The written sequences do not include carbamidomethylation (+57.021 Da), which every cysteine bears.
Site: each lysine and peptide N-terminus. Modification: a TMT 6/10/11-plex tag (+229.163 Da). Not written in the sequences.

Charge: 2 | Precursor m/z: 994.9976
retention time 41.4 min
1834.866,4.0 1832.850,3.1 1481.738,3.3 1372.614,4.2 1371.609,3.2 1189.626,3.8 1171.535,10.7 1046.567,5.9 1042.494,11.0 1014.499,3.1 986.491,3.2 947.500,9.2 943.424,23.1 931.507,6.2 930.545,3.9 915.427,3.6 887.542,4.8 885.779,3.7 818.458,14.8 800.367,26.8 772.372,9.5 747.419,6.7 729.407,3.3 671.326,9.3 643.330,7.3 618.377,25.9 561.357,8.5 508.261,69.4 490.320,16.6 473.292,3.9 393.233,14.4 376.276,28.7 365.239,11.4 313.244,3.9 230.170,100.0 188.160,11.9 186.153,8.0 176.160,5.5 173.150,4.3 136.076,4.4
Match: YDYEE[Methyl]VEAEGANK
Assignment confidence: 0.90
Other contenders: none close
Monoisotopic mass: 1987.9780 Da
Matched intensity: 88%
Backbone bonds with an ion: 12 of 12
Protein match: Phosphoglucomutase-1 (Pgm1, Q9D0F9)
Species: Mus musculus
Observed mass: 1987.981 Da
Stretches of unproven order: none
Fragment ions: immonium Y at 136.076 | cleaved tag at 230.170 | a1+ at 365.239 | y1+ at 376.276 | b1+ at 393.233 | y2-NH3+ at 473.292 | y2+ at 490.320 | b2+ at 508.261 | y3+ at 561.357 | y4+ at 618.377 | a3+ at 643.330 | b3+ at 671.326 | y5-H2O+ at 729.407 | y5+ at 747.419 | a4+ at 772.372 | b4+ at 800.367 | y6+ at 818.458 | a5+ at 915.427 | b5+ at 943.424 | y7+ at 947.500 | p-NH3++ at 986.491 | a6+ at 1014.499 | b6+ at 1042.494 | y8+ at 1046.567 | b7+ at 1171.535 | y9+ at 1189.626 | b9+ at 1371.609 | b9+ isotope at 1372.614 | y11+ at 1481.738

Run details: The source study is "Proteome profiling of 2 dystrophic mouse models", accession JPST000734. The analysed material came from Mus musculus. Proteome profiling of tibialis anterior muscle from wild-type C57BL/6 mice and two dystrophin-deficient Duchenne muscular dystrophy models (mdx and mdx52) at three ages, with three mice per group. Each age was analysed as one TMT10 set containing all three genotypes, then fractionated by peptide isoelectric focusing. Sample conditions: strain: C57BL/6 background; material: tibialis anterior muscle; health: mixed: healthy and Duchenne muscular dystrophy models; time: 80 weeks of age; multiplexed genotypes: wild type, mdx, mdx52 (3 mice each); fraction: IEF fraction 18. Protein digestion was performed with trypsin. The mass spectrometer used was Q Exactive, with HCD as the fragmentation method.